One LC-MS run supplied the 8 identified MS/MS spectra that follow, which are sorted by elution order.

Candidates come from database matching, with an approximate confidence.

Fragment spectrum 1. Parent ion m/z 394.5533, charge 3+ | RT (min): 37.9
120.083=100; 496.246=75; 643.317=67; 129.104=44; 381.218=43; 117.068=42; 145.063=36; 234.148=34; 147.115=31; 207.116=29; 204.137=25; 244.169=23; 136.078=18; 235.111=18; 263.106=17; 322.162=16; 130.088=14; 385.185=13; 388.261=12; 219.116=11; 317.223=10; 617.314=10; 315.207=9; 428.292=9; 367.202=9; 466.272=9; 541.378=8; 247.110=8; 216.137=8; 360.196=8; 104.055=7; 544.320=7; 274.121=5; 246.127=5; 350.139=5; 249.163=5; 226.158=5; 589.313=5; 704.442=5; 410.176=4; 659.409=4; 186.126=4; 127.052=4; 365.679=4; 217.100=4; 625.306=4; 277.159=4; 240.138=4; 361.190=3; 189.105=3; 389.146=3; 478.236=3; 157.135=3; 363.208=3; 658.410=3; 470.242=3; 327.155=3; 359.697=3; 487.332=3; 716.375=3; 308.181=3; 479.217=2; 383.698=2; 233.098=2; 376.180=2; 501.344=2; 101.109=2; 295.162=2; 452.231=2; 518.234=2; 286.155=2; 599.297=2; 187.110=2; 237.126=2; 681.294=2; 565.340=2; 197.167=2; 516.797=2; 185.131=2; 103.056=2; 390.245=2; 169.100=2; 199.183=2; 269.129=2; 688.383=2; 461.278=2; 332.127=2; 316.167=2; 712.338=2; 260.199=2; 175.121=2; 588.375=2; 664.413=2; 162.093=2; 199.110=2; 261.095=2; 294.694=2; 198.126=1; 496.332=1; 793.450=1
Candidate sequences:
  MEKEYLALGK | fairly high, 90%
Modifications: none
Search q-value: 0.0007
Fragment annotation:
  101.11 Imm-K
  104.06 Imm-M
  129.10 y1-H2O
  130.09 y1-NH3
  136.08 Imm-Y
  147.12 y1
  186.13 y2-H2O
  187.11 y2-NH3
  204.14 y2
  233.10 a2
  261.10 b2
  317.22 y3
  361.19 a3
  388.26 y4
  461.28 y8(2+)
  501.34 y5
  516.80 y9-H2O(2+)
  518.23 b4
  664.41 y6
  681.29 b5
  793.45 y7
Another precursor seems to contribute: ERPSFVVYGK, 3+, precursor 394.55. Ions: b2 286.16, y3 367.20, y4 466.27, b4 470.24, y5 565.34, b5 617.31

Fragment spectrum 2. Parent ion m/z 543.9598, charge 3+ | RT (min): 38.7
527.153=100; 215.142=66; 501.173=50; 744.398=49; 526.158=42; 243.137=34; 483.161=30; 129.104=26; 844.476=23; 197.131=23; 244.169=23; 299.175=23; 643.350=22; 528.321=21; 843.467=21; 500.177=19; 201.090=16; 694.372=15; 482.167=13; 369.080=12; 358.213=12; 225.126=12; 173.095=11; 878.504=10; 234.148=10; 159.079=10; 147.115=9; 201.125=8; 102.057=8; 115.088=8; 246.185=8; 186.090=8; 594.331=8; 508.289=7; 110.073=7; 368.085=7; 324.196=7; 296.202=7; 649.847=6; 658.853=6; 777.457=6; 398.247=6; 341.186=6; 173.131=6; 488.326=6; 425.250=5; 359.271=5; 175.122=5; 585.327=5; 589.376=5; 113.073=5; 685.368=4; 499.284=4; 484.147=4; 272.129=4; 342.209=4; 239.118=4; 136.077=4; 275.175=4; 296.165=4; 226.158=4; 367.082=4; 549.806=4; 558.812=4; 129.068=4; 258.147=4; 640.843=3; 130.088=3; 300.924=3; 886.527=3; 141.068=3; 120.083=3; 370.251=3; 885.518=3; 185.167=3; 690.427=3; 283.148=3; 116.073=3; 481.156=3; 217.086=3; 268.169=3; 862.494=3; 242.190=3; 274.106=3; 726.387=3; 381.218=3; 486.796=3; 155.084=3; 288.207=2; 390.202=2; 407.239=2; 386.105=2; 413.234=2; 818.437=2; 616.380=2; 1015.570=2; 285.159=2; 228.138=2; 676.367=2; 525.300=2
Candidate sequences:
  ELAEATHTSTTSILR | high, 99%
Modifications: none
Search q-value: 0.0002
Fragment annotation:
  102.06 a1
  110.07 Imm-H
  175.12 y1
  215.14 a2
  225.13 b2-H2O
  243.14 b2
  272.13 internal-AEA
  288.21 y2
  296.17 b3-H2O
  488.33 y4
  499.28 y9-H2O(2+)
  508.29 y9(2+)
  549.81 y10-H2O(2+)
  558.81 y10(2+)
  585.33 y11-H2O(2+)
  589.38 y5
  594.33 y11(2+)
  649.85 y12-H2O(2+)
  658.85 y12(2+)
  685.37 y13-H2O(2+)
  690.43 y6
  694.37 y13(2+)
  777.46 y7
  878.50 y8
  1015.57 y9

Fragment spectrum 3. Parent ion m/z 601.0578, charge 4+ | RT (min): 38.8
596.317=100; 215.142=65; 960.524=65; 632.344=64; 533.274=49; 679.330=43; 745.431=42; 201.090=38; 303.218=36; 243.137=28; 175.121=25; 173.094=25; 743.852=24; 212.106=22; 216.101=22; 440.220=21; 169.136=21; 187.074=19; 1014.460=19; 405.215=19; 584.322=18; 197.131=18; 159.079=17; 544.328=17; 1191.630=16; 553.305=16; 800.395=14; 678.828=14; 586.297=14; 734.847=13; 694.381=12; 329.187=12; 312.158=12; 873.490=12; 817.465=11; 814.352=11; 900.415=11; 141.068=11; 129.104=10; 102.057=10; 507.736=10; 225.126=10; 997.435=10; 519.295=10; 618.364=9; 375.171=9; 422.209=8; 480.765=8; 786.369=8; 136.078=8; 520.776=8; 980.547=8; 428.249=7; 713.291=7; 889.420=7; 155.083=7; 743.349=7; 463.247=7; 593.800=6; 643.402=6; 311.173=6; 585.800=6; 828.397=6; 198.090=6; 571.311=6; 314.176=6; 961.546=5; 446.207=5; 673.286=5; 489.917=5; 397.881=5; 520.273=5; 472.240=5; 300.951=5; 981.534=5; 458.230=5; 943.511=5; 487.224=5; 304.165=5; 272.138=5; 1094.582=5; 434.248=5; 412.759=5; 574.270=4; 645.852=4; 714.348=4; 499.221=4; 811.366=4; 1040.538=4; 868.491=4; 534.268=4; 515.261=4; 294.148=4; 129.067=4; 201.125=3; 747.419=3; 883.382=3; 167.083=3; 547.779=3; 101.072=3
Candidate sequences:
  GEDGKADLNNPVPNYAQVTDKR | high, 99%
Modifications: none
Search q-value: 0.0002
Fragment annotation:
  101.07 Imm-Q
  102.06 Imm-E
  136.08 Imm-Y
  159.08 a2
  175.12 y1
  187.07 b2
  303.22 y2
  311.17 internal-NPV
  329.19 internal-QVT
  375.17 internal-PNY
  397.88 y10(3+)
  446.21 internal-PNYA
  487.22 b5
  499.22 b10-NH3(2+)
  507.74 b10(2+)
  519.30 y4
  574.27 internal-PNYAQ
  596.32 y10(2+)
  618.36 y5
  645.85 y11(2+)
  673.29 b7
  694.38 y12(2+)
  786.37 b8
  817.47 y7
  828.40 b16(2+)
  883.38 b9-NH3
  900.42 b9
  997.44 b10-NH3
  1014.46 b10
  1094.58 y9
  1191.63 y10
Another precursor seems to contribute: EISQLVQTER, 2+, precursor 601.83. Ions: b2 243.14, y2 304.17, y3 405.22, b4 458.23, y4 533.27, y5 632.34, y6 745.43, y7 873.49, y8 960.52

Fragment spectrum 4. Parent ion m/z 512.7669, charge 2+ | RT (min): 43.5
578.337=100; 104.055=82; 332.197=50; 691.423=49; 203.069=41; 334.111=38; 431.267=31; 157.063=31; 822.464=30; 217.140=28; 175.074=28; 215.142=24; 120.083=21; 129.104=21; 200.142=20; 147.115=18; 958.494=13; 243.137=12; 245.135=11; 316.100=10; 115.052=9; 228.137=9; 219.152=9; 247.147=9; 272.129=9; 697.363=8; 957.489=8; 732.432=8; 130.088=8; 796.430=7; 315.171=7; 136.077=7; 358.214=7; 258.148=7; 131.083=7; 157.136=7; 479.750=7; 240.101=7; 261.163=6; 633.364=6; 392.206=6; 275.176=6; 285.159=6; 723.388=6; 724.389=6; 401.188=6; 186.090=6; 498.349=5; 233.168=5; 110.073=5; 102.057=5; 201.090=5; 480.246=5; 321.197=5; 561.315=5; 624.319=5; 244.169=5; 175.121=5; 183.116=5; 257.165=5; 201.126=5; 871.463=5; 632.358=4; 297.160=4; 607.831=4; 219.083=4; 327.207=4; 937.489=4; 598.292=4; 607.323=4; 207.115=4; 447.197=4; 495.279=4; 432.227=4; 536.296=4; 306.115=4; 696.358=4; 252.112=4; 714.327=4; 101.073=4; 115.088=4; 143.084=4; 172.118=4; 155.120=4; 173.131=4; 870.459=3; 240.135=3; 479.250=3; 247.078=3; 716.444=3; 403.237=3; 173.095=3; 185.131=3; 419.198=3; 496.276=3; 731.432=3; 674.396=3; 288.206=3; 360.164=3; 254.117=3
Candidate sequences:
  SDMIFVGQK | high, 99%
Modifications: none
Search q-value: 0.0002
Fragment annotation:
  101.07 Imm-Q
  104.06 Imm-M
  120.08 Imm-F
  129.10 y1-H2O
  130.09 y1-NH3
  147.12 y1
  175.07 a2
  186.09 internal-GQ
  203.07 b2
  217.14 internal-MI-CO
  219.08 internal-DM-CO
  219.15 internal-FV-CO
  233.17 internal-IF-CO
  245.14 internal-MI
  247.08 internal-DM
  247.15 internal-FV
  257.17 y2-H2O
  258.15 y2-NH3
  261.16 internal-IF
  275.18 y2
  285.16 internal-VGQ
  306.12 a3
  315.17 y3-NH3
  316.10 b3-H2O
  332.20 y3
  334.11 b3
  360.16 internal-DMI
  392.21 internal-MIF
  419.20 a4
  431.27 y4
  432.23 internal-FVGQ
  447.20 b4
  561.32 y5-NH3
  578.34 y5
  674.40 y6-NH3
  691.42 y6
  822.46 y7
  937.49 y8

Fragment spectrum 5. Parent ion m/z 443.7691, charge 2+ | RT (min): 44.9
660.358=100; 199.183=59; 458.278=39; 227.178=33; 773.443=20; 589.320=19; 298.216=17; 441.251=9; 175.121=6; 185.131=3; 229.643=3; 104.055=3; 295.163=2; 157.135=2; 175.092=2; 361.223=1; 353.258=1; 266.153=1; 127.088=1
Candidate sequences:
  ILAMPSVR | high, 99%
Modifications: none
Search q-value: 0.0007
Fragment annotation:
  104.06 Imm-M
  157.14 internal-LA-CO
  175.12 y1
  185.13 internal-LA
  199.18 a2
  227.18 b2
  229.64 y4(2+)
  295.16 y5(2+)
  298.22 b3
  361.22 y3
  441.25 y4-NH3
  458.28 y4
  589.32 y5
  660.36 y6
  773.44 y7

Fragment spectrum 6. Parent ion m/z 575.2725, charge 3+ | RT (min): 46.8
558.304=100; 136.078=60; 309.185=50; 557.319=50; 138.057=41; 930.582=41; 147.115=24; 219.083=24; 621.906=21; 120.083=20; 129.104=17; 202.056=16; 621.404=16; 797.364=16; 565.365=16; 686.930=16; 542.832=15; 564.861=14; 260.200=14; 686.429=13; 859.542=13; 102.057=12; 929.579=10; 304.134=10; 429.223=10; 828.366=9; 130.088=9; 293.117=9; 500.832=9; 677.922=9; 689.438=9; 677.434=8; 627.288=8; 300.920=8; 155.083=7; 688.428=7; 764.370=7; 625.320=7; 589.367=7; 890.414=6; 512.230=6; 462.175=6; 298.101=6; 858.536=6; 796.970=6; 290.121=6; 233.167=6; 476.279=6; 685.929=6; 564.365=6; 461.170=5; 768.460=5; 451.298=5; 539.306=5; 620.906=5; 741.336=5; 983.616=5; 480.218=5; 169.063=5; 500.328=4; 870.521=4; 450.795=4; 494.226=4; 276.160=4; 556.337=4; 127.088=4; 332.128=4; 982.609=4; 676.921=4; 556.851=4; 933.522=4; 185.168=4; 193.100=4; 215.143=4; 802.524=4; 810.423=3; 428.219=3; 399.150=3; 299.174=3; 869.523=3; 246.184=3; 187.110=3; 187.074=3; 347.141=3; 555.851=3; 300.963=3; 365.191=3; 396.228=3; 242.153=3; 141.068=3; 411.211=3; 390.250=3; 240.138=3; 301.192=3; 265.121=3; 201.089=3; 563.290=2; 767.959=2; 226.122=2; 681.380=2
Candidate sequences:
  C(cam)HTILGDVSNFDM(ox)AK | fairly high, 90%
Modifications: carbamidomethylation on C1 and oxidation on M13
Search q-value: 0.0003
Fragment annotation:
  120.08 Imm-F
  129.10 y1-H2O
  130.09 y1-NH3
  147.12 y1
  298.10 b2
  301.19 y3-CH4SO
  365.19 y3
  399.15 b3
  480.22 y4
  494.23 b4-H2O
  512.23 b4
  563.29 y5-CH4SO
  625.32 b5
  627.29 y5
  741.34 y6
  764.37 y7-CH4SO
  797.36 b7
  828.37 y7

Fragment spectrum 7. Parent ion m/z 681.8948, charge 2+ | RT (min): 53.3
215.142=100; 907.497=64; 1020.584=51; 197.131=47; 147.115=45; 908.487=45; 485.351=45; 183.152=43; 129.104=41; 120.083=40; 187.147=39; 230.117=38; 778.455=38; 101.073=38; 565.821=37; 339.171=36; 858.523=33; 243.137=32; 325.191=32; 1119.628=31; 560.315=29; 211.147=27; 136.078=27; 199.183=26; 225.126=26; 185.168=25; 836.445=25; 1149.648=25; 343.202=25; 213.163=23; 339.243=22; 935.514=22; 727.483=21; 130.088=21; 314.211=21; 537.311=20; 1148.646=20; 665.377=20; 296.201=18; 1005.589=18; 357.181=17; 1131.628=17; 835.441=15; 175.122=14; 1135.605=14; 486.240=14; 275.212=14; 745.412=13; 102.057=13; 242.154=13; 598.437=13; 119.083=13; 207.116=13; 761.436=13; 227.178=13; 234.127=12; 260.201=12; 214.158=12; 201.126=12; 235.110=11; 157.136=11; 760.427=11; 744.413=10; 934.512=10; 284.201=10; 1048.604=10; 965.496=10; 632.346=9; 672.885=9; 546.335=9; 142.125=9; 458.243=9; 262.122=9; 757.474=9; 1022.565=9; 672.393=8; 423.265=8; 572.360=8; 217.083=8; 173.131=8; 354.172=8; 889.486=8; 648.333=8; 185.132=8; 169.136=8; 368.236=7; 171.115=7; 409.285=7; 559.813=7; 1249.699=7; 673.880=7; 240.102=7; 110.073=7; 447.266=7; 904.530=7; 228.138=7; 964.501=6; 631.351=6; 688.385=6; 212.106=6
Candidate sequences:
  LTQLELQNYLK | high, 99%
Modifications: none
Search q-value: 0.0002
Fragment annotation:
  101.07 Imm-Q
  102.06 Imm-E
  129.10 y1-H2O
  130.09 y1-NH3
  136.08 Imm-Y
  147.12 y1
  187.15 a2
  197.13 b2-H2O
  215.14 b2
  260.20 y2
  325.19 b3-H2O
  343.20 b3
  423.27 y3
  537.31 y4
  565.82 y9-H2O(2+)
  665.38 y5
  672.89 precursor-H2O(2+)
  761.44 y6-NH3
  778.46 y6
  889.49 y7-H2O
  907.50 y7
  1020.58 y8
  1131.63 y9-NH3
  1148.65 y9
  1149.65 y9 13C
  1249.70 y10

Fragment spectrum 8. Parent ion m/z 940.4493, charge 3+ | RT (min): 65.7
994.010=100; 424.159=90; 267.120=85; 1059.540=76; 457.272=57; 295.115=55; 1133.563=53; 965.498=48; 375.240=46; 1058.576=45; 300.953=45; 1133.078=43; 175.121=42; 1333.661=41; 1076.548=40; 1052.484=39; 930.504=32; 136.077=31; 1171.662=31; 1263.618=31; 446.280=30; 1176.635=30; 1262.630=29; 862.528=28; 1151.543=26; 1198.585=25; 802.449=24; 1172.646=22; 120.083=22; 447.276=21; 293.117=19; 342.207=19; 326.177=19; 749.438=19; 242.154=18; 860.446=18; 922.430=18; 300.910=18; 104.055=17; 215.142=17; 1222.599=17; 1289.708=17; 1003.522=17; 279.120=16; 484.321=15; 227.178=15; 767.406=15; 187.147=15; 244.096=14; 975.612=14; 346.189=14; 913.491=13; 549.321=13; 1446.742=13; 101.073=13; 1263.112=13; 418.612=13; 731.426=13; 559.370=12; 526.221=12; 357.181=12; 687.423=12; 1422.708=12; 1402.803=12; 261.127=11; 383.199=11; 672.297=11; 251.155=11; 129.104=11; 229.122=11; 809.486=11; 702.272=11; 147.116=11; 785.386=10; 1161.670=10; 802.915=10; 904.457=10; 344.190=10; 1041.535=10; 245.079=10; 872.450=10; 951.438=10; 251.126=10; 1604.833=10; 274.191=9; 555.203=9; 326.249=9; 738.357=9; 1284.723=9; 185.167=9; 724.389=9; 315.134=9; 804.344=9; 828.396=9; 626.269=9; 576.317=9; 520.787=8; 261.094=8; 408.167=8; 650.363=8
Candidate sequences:
  MYEMFMGPLDSAIAWSENGLEGSRK | high, 99%
Modifications: none
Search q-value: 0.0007
Fragment annotation:
  104.06 Imm-M
  120.08 Imm-F
  129.10 y1-H2O
  136.08 Imm-Y
  147.12 y1
  267.12 a2
  295.12 b2
  326.18 internal-PLD
  357.18 internal-GLEG
  383.20 internal-GPLD
  408.17 internal-EMF
  424.16 b3
  447.28 y4
  555.20 b4
  576.32 y5
  702.27 b5
  802.92 y15(2+)
  965.50 y18(2+)
  994.01 y19(2+)
  1059.54 y20(2+)
  1076.55 y10
  1133.08 y21(2+)
  1198.59 y22(2+)
  1262.63 y11
  1263.11 y23(2+)
  1263.62 y23(2+) 13C
  1333.66 y12
  1446.74 y13
  1604.83 y15
Another precursor seems to contribute: LHQVATVILDEADQLLQQDQLATVR, 3+, precursor 939.86. Ions: y1 175.12, b2 251.16, y2 274.19, y3 375.24, y4 446.28, b5 549.32, y6 687.42, b7 749.44, y7 802.45, b8 862.53, b9 975.61, y9 1058.58, y10 1171.66

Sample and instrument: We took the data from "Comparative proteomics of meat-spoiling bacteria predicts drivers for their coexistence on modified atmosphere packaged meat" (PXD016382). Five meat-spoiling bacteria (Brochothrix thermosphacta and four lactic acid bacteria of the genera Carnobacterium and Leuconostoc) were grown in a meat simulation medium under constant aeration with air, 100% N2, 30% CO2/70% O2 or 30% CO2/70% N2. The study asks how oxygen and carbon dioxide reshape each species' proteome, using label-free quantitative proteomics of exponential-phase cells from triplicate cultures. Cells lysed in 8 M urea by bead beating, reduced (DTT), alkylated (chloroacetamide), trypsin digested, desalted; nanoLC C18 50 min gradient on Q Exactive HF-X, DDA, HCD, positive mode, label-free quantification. Sample conditions: material: bacterial cells; medium: meat simulation medium; time: exponential growth phase. Digestion of the proteins employed trypsin. Acquired on Q Exactive HF-X with HCD.